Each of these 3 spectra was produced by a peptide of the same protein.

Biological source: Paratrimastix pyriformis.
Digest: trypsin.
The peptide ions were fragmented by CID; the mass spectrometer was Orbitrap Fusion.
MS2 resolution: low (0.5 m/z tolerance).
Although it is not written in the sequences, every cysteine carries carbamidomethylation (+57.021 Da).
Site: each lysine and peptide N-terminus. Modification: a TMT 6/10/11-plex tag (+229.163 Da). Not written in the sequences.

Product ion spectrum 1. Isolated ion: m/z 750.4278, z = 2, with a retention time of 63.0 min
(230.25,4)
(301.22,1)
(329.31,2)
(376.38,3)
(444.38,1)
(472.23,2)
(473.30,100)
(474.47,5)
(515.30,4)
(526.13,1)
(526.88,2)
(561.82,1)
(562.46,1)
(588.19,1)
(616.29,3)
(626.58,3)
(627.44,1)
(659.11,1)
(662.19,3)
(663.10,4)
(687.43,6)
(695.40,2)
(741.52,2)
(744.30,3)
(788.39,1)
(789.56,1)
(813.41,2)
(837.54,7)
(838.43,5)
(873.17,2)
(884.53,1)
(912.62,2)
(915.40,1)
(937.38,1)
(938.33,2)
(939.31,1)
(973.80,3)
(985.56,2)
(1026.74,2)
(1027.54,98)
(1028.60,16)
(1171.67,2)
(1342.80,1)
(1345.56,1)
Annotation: 376.38 y(1) | 473.30 y(2) | 515.30 b(3) | 616.29 b(4) | 687.43 b(5) | 744.30 b(6) | 912.62 b(8) | 1027.54 b(9) | 741.52 p-H2O(2+) | 474.47 y(2) iso1 | 1028.60 b(9) iso1
Leading candidate: VGETAGPADPK
Estimated confidence: secure, 99%
Close rivals: none

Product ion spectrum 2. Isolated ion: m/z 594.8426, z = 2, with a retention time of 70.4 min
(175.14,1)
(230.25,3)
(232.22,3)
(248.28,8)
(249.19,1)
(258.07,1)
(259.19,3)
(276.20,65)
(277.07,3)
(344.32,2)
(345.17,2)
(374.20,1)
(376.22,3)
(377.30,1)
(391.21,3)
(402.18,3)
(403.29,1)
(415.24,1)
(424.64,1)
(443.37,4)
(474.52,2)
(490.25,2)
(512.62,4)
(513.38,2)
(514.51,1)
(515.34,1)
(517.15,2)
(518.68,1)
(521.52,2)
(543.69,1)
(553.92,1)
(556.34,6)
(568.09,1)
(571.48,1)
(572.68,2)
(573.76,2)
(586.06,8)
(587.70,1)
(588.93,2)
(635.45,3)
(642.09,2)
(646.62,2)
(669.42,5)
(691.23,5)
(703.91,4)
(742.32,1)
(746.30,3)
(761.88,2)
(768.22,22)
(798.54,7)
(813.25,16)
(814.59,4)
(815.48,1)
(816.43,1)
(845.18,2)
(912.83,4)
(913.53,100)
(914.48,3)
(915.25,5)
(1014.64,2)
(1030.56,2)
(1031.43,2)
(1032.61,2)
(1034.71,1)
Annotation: 276.20 y(2) | 391.21 y(3) | 746.30 y(6) | 344.32 b(1) | 443.37 b(2) | 556.34 b(3) | 669.42 b(4) | 798.54 b(5) | 913.53 b(6) | 259.19 y(2)-NH3 | 914.48 b(6) iso1
Leading candidate: NVILEDTR
Estimated confidence: secure, 99%
Close rivals: none

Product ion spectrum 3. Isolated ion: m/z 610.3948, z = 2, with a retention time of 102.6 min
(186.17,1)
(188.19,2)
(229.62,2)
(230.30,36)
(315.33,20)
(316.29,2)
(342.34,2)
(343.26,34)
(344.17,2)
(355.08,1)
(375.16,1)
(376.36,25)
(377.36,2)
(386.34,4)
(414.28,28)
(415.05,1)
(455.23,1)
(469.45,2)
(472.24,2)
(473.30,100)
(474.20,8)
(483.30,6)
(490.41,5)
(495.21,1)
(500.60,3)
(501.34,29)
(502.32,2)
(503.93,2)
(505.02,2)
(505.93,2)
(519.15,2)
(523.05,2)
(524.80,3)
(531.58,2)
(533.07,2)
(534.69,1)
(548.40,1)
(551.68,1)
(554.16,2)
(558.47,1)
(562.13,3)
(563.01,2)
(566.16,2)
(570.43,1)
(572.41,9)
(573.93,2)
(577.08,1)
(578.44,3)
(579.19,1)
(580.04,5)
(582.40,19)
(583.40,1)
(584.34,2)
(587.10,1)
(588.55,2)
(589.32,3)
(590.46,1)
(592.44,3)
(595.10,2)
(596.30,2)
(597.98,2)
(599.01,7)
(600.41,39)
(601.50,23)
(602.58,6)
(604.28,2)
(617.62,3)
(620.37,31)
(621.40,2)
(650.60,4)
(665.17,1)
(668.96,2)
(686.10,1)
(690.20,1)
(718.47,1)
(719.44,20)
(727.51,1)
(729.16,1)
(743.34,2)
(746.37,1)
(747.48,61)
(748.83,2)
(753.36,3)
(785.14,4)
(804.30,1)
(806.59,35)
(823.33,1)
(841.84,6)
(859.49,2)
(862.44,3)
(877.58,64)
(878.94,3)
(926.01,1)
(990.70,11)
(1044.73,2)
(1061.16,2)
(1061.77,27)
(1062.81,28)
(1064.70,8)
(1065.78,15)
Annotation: 376.36 y(1) | 620.37 y(3) | 719.44 y(4) | 806.59 y(5) | 877.58 y(6) | 343.26 b(1) | 414.28 b(2) | 501.34 b(3) | 600.41 b(4) | 747.48 b(5) | 859.49 y(6)-H2O | 483.30 b(3)-H2O | 582.40 b(4)-H2O | 315.33 a(1) | 386.34 a(2) | 572.41 a(4) | 473.30 y(2) or a(3) | 377.36 y(1) iso1 | 502.32 b(3) iso1 | 583.40 b(4)-H2O iso1 | 621.40 y(3) iso1
Leading candidate: IASVFPK
Estimated confidence: secure, 99%
Close rivals: none

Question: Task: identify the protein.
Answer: Man1/Src1-like C-terminal domain-containing protein (PAPYR_8339, A0ABQ8UGJ0).

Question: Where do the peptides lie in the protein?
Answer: IASVFPK (350-356), VGETAGPADPK (570-580), NVILEDTR (740-747).

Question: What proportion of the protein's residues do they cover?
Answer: 3% of the protein: 26 of 850 residues.